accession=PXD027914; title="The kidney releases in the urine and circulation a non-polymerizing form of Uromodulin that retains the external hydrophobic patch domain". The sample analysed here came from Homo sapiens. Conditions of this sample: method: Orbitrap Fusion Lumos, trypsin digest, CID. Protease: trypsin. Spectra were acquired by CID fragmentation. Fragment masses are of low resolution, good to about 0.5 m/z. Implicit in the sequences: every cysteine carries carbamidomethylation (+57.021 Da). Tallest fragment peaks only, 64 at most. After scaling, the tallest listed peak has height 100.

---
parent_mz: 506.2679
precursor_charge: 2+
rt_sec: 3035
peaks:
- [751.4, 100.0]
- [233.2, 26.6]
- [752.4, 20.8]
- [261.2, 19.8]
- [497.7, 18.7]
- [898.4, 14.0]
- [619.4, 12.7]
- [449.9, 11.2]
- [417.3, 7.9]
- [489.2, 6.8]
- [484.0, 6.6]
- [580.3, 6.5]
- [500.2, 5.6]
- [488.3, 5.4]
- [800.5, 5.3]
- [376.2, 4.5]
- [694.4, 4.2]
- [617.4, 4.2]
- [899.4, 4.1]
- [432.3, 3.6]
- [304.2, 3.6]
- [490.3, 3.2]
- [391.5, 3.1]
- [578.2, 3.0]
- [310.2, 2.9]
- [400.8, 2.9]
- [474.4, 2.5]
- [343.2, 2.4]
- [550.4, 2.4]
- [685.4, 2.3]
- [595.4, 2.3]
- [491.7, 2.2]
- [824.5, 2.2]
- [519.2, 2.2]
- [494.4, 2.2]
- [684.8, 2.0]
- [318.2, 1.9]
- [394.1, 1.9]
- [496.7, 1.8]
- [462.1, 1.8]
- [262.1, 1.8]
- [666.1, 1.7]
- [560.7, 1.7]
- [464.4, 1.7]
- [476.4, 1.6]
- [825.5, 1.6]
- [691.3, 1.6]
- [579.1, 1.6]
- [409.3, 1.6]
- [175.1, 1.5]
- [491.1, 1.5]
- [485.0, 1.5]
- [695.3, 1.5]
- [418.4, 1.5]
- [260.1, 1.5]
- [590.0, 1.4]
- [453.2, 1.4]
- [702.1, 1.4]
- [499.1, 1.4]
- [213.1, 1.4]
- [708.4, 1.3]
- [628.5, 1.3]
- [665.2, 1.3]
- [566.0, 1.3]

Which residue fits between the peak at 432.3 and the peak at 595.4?
Difference 163.1, in line with tyrosine (Y) (residue mass 163.1).

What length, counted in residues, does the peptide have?
8 residues in total.

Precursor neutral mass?
1010.521 Da [(m/z − 1.00728) × 2].

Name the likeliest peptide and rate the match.
IFGNYIER - confident

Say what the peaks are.
y2 = 304.2, y3 = 417.3, y4 = 580.3, y5 = 694.4, y6 = 751.4, y6++ = 376.2, y7 = 898.4, y7++ = 449.9, b2 = 261.2, b4 = 432.3, b5 = 595.4, b5-NH3 = 578.2, a2 = 233.2, y3 isotope = 418.4, y5 isotope = 695.3, y6 isotope = 752.4, y7 isotope = 899.4

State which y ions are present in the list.
y2, y3, y4, y5, y6 and y7.